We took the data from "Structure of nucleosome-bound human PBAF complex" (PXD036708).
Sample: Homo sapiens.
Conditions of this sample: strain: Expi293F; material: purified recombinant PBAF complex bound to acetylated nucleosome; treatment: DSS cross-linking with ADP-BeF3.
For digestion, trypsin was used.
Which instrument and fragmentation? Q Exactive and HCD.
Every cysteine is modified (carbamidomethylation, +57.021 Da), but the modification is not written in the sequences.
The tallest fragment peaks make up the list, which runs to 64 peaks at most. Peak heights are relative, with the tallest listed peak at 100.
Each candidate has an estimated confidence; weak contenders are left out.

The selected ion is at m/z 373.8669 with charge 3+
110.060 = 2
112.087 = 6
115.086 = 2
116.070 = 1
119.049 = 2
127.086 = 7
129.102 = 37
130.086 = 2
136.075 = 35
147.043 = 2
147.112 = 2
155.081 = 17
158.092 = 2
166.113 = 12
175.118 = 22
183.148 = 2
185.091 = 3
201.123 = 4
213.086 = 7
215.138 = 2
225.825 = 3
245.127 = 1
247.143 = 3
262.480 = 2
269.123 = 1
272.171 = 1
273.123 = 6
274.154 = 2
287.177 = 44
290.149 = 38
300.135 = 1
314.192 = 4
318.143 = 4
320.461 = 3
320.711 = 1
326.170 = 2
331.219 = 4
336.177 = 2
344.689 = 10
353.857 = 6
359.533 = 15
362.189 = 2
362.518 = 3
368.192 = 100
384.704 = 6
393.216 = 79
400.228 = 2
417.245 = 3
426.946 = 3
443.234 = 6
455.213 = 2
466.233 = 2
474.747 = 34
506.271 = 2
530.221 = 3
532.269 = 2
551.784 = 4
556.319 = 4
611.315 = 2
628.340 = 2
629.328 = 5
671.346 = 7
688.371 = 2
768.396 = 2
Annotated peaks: y1 (175.118) | y2 (331.219) | y2++ (166.113) | y4++ (287.177) | y5 (688.371) | y5++ (344.689) | y6++ (393.216) | y6+++ (262.480) | y7++ (474.747) | y1-NH3 (158.092) | y2-NH3 (314.192) | y3-NH3 (443.234) | y4-NH3 (556.319) | y5-NH3 (671.346) | y5-NH3++ (336.177) | y6-NH3 (768.396) | y6-NH3++ (384.704) | y7-NH3++ (466.233) | b2-NH3 (318.143) | b4-NH3 (530.221) | p-NH3+++ (368.192) | internal PD-CO (185.091) | internal PD (213.086) | internal PDL (326.170) | internal PDLE (455.213) | internal PDLER (611.315) | imm(R-NH3) (112.087) | imm(Y) (136.075)
Top candidate: K(carb)YPDLERR
Confidence in the match: favoured
Also possible: (carb)-KYPDLERR, outside chance